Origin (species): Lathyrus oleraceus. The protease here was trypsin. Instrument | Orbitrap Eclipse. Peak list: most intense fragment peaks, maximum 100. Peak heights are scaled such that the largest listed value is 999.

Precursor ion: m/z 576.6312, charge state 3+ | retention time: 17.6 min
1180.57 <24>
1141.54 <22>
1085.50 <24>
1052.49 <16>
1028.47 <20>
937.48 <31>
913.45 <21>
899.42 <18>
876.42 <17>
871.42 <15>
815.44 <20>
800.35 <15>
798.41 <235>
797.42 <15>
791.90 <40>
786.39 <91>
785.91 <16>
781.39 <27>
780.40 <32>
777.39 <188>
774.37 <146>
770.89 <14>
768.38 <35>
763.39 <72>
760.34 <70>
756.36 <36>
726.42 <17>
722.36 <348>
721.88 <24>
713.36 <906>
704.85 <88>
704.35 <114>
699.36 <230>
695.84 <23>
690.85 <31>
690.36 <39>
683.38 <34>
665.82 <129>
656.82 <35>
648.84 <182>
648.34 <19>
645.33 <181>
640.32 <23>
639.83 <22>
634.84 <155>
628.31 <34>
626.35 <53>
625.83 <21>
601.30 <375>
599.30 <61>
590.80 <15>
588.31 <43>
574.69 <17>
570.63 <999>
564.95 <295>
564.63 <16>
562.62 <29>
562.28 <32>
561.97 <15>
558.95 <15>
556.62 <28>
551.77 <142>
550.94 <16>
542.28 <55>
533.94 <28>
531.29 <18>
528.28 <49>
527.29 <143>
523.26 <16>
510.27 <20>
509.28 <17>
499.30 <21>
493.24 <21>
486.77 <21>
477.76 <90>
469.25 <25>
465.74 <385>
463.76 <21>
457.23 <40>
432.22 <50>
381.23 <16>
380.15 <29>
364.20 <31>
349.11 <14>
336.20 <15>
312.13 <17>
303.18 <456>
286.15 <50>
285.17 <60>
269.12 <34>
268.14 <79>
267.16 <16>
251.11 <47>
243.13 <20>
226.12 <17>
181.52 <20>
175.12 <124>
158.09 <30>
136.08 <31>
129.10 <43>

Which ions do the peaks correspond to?
mz,ion
175.12,y1
303.18,y2
432.22,y3
531.29,y4
588.31,y5
645.33,y6
774.37,y7
465.74,y8++
523.26,y9++
551.77,y10++
601.30,y11++
665.82,y12++
722.36,y13++
533.94,y14+++
285.17,b2
527.29,b4
683.38,b6
798.41,b7
477.76,b8++
542.28,b9++
599.30,b11++
648.84,b12++
713.36,b13++
777.39,b14++
158.09,y1-NH3
286.15,y2-NH3
628.31,y6-NH3
756.36,y7-H2O
913.45,y8-NH3
457.23,y8-NH3++
1028.47,y9-NH3
1085.50,y10-NH3
656.82,y12-H2O++
791.90,y14-NH3++
267.16,b2-H2O
268.14,b2-NH3
381.23,b3-NH3
509.28,b4-H2O
510.27,b4-NH3
780.40,b7-H2O
781.39,b7-NH3
937.48,b8-NH3
469.25,b8-NH3++
562.28,b10-NH3++
1180.57,b11-NH3
639.83,b12-H2O++
640.32,b12-NH3++
704.35,b13-H2O++
704.85,b13-NH3++
768.38,b14-H2O++
499.30,a4
570.63,precursor-H2O+++
243.13,internal-LE

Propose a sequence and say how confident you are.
{"QRLEVGDREGGVEQR": "99%"}